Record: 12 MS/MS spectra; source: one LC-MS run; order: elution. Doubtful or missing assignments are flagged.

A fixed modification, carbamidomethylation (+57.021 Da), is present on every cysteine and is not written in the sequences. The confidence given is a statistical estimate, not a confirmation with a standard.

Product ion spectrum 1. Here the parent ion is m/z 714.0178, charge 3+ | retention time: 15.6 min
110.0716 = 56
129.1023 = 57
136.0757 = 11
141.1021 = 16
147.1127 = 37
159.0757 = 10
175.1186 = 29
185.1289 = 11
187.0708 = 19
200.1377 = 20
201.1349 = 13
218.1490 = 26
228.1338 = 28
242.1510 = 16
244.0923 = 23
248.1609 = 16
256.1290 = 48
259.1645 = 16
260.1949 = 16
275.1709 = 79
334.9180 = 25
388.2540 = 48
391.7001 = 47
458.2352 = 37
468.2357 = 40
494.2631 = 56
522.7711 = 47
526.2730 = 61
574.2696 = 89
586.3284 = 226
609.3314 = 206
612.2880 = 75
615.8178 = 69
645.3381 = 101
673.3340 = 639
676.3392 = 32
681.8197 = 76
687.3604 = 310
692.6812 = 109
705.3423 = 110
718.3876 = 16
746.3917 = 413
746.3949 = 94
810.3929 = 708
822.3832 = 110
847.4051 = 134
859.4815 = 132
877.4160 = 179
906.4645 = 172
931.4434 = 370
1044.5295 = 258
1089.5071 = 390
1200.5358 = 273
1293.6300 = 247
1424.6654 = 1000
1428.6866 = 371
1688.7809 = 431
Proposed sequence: [Formyl]-M[Oxidation]REIVHIQGGQCGNQIGAK (leaning)
Fragment ions:
110.0716 → immonium H
129.1023 → y1-H2O
147.1127 → y1
200.1377 → y2-H2O
218.1490 → y2
242.1510 → internal IGA
275.1709 → y3
388.2540 → y4
526.2730 → b8 2+
574.2696 → b4
609.3314 → b5-CH4SO
645.3381 → a5
673.3340 → b5
692.6812 → precursor-CH4SO 3+
746.3917 → b6-CH4SO
810.3929 → b6
847.4051 → y8
859.4815 → b7-CH4SO
1089.5071 → y11
1200.5358 → y12-NH3
1293.6300 → b11
1688.7809 → b15-CH4SO

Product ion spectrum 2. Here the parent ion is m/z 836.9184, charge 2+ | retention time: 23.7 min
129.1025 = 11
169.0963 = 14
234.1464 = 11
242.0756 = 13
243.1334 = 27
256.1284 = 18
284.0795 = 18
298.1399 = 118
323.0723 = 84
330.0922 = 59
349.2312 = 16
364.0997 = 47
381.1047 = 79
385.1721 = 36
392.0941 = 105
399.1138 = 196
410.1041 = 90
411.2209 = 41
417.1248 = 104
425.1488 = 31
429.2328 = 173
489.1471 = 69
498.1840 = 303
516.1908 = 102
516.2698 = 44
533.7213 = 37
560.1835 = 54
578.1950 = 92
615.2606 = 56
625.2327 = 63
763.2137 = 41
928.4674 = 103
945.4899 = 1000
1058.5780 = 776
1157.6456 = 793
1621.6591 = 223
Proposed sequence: [Formyl]-EGDSVVIGQCRPLSK (tentative)
Fragment ions:
129.1025 → y1-H2O
234.1464 → y2
330.0922 → b3
399.1138 → b4-H2O
417.1248 → b4
498.1840 → b5-H2O
516.1908 → b5
615.2606 → b6
928.4674 → y8-NH3
945.4899 → y8
1058.5780 → y9
1157.6456 → y10

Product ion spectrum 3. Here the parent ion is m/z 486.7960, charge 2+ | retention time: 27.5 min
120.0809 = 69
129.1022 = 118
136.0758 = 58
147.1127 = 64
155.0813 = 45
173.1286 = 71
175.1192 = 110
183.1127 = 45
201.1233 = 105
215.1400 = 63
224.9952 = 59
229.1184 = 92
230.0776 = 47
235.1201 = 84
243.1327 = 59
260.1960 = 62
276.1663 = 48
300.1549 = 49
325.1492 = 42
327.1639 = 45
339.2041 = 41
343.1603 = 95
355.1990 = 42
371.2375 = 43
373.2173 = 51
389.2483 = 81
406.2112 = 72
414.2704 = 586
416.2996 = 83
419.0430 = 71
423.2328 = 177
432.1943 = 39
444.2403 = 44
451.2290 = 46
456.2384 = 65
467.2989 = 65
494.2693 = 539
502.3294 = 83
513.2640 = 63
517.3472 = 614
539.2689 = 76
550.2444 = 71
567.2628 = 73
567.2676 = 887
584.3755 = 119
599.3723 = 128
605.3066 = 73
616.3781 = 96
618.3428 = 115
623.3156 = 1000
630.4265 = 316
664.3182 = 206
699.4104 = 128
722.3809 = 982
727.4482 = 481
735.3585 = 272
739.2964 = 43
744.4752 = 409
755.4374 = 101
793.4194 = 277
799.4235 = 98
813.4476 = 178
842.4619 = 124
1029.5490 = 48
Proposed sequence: [Formyl]-SLNLTLRK (leaning); alternatively S[Formyl]LNLTLRK (doubtful)
The fragments leave the site open.
Fragment ions for the first candidate:
129.1022 → y1-H2O
147.1127 → y1
201.1233 → a2
229.1184 → b2
325.1492 → b3-H2O
343.1603 → b3
371.2375 → internal TLR
416.2996 → y3
456.2384 → b4
517.3472 → y4
630.4265 → y5
727.4482 → y6-NH3
744.4752 → y6

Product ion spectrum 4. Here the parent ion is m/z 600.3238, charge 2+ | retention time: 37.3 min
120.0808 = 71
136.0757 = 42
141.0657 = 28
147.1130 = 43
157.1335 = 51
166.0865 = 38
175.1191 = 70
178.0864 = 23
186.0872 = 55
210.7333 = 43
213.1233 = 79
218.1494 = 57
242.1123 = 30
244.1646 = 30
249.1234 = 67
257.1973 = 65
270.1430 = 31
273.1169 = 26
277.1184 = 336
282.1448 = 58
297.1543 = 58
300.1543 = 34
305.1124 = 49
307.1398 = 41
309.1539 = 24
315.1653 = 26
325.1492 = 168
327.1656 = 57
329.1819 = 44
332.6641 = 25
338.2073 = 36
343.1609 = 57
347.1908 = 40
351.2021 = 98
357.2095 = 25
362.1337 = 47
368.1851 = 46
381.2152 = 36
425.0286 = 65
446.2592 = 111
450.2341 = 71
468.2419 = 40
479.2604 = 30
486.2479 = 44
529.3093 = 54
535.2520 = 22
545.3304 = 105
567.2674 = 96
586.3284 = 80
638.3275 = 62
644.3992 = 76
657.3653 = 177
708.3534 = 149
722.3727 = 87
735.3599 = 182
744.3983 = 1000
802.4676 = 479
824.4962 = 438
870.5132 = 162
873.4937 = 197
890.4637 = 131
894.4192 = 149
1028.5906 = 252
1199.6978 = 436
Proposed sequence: [Formyl]-VNTISAGPLGSR (fairly confident)
Chemical formula: C50H86N16O18 | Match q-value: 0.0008 | Protein's organism: Chlamydomonas reinhardtii
Fragment ions:
175.1191 → y1
242.1123 → b2
315.1653 → a3
325.1492 → b3-H2O
329.1819 → y7 2+
343.1609 → b3
529.3093 → y5
586.3284 → y6
657.3653 → y7
744.3983 → y8

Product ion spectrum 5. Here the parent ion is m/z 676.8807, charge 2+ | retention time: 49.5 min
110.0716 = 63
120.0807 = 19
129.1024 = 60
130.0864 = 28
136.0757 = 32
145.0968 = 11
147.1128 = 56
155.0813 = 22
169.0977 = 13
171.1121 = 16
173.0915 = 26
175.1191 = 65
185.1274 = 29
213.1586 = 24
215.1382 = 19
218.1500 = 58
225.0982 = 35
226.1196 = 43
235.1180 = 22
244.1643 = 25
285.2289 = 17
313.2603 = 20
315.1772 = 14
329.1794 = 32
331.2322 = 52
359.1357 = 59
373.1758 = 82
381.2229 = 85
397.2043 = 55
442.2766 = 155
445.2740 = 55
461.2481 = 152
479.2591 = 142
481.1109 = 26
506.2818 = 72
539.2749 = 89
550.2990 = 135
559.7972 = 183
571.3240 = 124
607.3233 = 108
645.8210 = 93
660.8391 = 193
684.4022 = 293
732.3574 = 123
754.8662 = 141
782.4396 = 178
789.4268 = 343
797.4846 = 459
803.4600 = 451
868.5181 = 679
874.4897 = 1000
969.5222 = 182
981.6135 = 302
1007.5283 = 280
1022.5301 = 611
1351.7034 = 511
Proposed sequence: [Formyl]-LISHAGSLTNLAK (fairly confident)
Chemical formula: C59H101N17O19 | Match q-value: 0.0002 | Protein's organism: Chlamydomonas reinhardtii
Fragment ions:
110.0716 → immonium H
129.1024 → y1-H2O
130.0864 → y1-NH3
147.1128 → y1
185.1274 → internal LA
215.1382 → internal LT
218.1500 → y2
225.0982 → internal SH
329.1794 → internal LTN
331.2322 → y3
445.2740 → y4
461.2481 → b4-H2O
479.2591 → b4
506.2818 → y10 2+
550.2990 → b5
559.7972 → b11-NH3 2+
607.3233 → b6
789.4268 → b8-H2O
803.4600 → y8
874.4897 → y9
1022.5301 → b10

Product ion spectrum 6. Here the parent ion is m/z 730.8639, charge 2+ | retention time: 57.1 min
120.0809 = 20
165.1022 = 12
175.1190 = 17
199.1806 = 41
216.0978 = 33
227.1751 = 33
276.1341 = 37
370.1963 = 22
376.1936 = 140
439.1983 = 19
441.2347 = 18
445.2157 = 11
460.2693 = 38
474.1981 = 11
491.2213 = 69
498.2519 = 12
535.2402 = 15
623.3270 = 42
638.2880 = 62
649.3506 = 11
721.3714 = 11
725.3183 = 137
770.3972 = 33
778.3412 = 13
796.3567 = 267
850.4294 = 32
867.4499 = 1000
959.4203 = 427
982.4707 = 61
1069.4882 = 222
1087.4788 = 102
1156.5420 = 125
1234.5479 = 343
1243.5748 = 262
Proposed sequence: LIFQYASFN[Deamidated]NSR (confident)
Chemical formula: C67H97N17O20 | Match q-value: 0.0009 | Protein's organism: Chlamydomonas reinhardtii
Fragment ions:
120.0809 → immonium F
175.1190 → y1
199.1806 → a2
227.1751 → b2
276.1341 → internal FQ
376.1936 → y3
439.1983 → internal FQY
474.1981 → y4-NH3
491.2213 → y4
535.2402 → y9-H2O 2+
638.2880 → y5
725.3183 → y6
778.3412 → y7-H2O
796.3567 → y7
959.4203 → y8
1087.4788 → y9
1234.5479 → y10

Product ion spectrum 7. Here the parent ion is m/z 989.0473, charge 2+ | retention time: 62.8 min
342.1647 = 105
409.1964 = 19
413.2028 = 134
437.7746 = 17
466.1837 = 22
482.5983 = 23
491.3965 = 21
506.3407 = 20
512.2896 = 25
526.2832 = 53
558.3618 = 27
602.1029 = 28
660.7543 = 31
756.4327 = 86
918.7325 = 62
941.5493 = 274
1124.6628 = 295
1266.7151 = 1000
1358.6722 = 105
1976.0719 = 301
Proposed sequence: [Formyl]-VVDALGQPIDGKGPLTNVR (tentative)
Fragment ions:
342.1647 → b3
413.2028 → b4
526.2832 → b5
756.4327 → y7
941.5493 → y9
1266.7151 → y12

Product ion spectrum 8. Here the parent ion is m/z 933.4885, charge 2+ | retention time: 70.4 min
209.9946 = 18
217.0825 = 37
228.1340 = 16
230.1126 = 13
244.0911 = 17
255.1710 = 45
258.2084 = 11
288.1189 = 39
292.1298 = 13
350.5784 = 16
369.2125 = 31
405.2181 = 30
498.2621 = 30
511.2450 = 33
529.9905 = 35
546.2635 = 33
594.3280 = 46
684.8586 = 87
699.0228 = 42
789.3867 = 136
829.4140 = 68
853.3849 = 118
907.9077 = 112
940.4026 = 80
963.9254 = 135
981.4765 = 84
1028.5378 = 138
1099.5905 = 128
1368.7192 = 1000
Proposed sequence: [Formyl]-IINEPTAASLAYGFDKK (doubtful)
Fragment ions:
228.1340 → internal IN
230.1126 → internal AAS
244.0911 → internal NE
255.1710 → b2
292.1298 → internal AYG
369.2125 → b3
498.2621 → b4
594.3280 → y5
684.8586 → y13 2+
1028.5378 → y9
1099.5905 → y10
1368.7192 → y13

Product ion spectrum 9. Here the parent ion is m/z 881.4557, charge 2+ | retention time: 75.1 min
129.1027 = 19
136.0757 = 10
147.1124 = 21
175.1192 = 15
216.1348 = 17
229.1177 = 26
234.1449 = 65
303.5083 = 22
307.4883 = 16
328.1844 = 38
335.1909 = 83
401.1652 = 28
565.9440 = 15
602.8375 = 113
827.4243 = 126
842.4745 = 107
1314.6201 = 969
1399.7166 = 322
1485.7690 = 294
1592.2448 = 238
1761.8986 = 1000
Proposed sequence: [Formyl]-SIVDDLRPEFNITSK (fairly confident)
Chemical formula: C77H124N20O27 | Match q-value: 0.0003 | Protein's organism: Chlamydomonas reinhardtii
Fragment ions:
129.1027 → y1-H2O
147.1124 → y1
216.1348 → y2-H2O
229.1177 → b2
234.1449 → y2
328.1844 → b3
335.1909 → y3
602.8375 → y10 2+
827.4243 → b7
1314.6201 → b11
1761.8986 → precursor

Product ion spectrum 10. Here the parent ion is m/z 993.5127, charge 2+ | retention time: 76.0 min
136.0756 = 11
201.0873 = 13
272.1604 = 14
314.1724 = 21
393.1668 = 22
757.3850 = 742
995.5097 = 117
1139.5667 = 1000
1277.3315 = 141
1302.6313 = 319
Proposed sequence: SIAELGIYPAVDPLD[Dehydrated]STSR (doubtful); alternatively SIAELGIYPAVDPLDSTS[Dehydrated]R (doubtful); alternatively SIAELGIYPAVDPLDS[Dehydrated]TSR (doubtful)
The fragments leave the site open.
Fragment ions for the first candidate:
136.0756 → immonium Y
201.0873 → internal AE
272.1604 → b3
314.1724 → internal IAE
757.3850 → y7
1139.5667 → y11
1302.6313 → y12

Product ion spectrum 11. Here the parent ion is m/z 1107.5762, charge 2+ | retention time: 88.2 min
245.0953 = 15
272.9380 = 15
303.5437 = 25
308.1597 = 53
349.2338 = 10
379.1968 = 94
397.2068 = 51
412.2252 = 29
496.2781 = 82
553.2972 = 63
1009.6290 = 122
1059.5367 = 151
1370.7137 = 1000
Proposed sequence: [Formyl]-IPSAVGYQPTLATDLGGLQER (tentative)
Fragment ions:
308.1597 → b3-H2O
379.1968 → b4-H2O
397.2068 → b4
496.2781 → b5
553.2972 → b6
1059.5367 → y10
1370.7137 → y13

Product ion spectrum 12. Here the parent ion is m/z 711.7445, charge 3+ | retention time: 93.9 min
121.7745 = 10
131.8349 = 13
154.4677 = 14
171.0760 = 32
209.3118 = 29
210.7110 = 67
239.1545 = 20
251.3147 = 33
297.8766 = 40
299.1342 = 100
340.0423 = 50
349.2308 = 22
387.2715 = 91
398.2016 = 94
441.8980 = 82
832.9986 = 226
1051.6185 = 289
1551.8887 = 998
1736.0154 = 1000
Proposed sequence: [Formyl]-AAQVALPAVFTAPIRPDIVR (doubtful)
Fragment ions:
171.0760 → b2
299.1342 → b3
387.2715 → y3
398.2016 → b4
832.9986 → y15 2+
1551.8887 → y14
1736.0154 → y16

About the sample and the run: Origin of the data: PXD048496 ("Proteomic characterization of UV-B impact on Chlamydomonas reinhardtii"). Sample: Chlamydomonas reinhardtii. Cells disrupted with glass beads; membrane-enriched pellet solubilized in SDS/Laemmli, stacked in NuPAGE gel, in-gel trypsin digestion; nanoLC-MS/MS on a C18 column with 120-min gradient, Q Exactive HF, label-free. Sample details: material: cells, membrane-enriched pellet; treatment: UV-B; time: 16 h; medium: High Salt Medium. Digestion protease: trypsin. The measurements were made on Q Exactive HF.